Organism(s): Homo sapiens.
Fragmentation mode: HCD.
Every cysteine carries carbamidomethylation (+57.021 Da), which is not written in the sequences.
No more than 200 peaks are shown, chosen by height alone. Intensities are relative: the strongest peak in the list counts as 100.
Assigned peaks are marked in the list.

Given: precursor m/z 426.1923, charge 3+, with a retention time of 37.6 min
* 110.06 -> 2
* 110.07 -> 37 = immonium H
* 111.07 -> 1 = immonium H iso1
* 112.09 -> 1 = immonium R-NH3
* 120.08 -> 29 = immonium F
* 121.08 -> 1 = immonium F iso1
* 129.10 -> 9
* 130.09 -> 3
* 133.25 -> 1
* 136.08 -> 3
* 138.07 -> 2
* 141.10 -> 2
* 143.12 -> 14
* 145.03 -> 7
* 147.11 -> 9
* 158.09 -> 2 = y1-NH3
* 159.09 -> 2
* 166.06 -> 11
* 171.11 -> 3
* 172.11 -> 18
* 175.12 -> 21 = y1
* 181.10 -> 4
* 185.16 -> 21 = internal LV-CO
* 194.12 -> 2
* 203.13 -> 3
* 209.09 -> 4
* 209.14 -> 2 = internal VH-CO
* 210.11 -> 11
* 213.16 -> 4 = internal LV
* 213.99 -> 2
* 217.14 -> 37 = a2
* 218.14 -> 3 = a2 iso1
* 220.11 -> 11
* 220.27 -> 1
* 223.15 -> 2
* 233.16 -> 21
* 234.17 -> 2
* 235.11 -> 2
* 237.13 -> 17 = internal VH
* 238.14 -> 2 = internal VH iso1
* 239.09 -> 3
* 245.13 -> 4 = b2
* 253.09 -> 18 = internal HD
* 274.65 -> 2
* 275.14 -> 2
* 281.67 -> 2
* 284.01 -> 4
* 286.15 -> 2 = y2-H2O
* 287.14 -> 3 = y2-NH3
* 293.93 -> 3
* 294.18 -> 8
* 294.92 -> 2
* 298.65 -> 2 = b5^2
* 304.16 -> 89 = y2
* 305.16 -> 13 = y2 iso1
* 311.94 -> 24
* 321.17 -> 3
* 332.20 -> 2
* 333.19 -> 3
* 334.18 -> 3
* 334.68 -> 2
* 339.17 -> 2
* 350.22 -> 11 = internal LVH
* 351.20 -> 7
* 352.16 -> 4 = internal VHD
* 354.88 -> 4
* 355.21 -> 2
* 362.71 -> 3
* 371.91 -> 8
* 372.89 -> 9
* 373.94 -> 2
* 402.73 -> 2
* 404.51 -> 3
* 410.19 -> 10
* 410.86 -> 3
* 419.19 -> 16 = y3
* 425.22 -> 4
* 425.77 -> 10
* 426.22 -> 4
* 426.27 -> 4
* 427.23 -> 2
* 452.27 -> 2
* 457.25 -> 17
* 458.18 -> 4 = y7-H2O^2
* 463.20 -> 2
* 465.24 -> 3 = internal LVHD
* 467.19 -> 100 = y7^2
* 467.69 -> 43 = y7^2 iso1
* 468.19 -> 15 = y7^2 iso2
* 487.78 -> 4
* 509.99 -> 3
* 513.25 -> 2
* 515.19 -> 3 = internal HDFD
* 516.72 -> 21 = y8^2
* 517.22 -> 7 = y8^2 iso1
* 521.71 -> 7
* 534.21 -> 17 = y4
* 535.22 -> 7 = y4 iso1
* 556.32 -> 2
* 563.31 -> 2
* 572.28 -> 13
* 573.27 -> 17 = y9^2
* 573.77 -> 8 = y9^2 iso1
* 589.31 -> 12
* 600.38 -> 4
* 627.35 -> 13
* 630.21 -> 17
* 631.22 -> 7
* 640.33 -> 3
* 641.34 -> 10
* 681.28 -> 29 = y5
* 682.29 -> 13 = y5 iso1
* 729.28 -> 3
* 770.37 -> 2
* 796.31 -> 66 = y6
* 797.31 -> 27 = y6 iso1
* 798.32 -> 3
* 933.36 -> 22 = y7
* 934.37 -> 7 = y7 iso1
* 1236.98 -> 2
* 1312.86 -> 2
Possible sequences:
#1 MLVHDFDDER [confident, 99%]
Elemental formula: C54H81N15O19S | Theoretical neutral mass: 1275.5554 Da | Mass error: -0.2 ppm | Explained intensity: 64% | Bonds covered: 9 of 9 | From protein: Mesoderm induction early response protein 1 (MIER1, Q8N108) | Position in protein: 28-37 | Taxon: Homo sapiens | Neutral mass: 1275.555 Da